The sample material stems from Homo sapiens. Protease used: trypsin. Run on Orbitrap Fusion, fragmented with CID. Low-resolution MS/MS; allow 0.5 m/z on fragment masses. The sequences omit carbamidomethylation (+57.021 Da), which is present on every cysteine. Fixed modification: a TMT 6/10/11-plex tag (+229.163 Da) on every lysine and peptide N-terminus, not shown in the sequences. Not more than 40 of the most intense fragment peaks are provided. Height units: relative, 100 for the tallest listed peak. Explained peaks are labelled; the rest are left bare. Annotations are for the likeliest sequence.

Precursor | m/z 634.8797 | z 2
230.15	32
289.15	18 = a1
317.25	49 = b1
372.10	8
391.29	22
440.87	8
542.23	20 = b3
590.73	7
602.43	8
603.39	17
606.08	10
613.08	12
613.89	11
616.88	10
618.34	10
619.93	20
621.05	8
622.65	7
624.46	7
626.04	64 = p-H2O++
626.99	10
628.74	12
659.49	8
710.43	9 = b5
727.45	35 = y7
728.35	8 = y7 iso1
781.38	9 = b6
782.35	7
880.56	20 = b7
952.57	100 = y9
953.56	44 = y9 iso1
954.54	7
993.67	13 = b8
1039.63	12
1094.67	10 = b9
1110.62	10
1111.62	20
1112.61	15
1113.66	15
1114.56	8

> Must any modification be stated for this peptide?
No, none.

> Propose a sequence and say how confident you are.
  SPQPAAVLTR	very high, 99%